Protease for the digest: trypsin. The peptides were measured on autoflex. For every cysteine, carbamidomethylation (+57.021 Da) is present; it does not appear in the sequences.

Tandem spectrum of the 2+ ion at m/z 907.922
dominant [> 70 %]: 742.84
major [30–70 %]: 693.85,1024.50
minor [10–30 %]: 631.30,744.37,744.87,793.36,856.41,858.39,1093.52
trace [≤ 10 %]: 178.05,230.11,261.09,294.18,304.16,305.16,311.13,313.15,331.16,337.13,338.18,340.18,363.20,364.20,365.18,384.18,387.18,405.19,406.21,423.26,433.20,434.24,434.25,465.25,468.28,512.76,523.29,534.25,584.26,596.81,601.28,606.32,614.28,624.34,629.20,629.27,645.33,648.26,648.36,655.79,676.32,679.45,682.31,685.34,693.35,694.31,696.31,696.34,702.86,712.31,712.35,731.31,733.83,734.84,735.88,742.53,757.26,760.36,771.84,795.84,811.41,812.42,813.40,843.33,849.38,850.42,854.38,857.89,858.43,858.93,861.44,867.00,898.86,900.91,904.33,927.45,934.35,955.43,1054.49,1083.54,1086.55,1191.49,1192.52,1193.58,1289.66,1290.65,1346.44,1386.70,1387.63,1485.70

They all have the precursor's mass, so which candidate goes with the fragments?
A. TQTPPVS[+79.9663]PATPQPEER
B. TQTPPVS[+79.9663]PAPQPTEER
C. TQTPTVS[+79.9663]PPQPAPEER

(B)
Number of matched b and y ions: 14 for A, 16 for B and 8 for C.

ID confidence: very high, 99%
Fragment ions:
- 742.84: y13²⁺
- 693.85: y13-H3PO4²⁺
- 1024.50: y9
- 631.30: y5
- 856.41: y7
- 744.87: y14-H3PO4²⁺ 13C
- 793.36: y14²⁺
- 744.37: y14-H3PO4²⁺
- 1093.52: y10-H3PO4
- 331.16: b3
- 645.33: y12-H3PO4²⁺
- 694.31: y12²⁺
- 629.27: internal PPVS[+79.9663]PA
- 230.11: b2
- 693.35: b7-H3PO4
- 1386.70: y13-H3PO4
- 858.93: precursor-H3PO4²⁺
- 304.16: y2
- 927.45: y8
- 1289.66: y12-H3PO4
- 313.15: b3-H2O
- 1387.63: y12
- 534.25: y4
- 861.44: b9-H3PO4
- 433.20: y3
- 512.76: y9²⁺
- 624.34: b6
- 606.32: b6-H2O
- 1191.49: y10
- 614.28: y5-NH3
- 1086.55: b11-H3PO4
- 733.83: y13-H2O²⁺
- 596.81: y11-H3PO4²⁺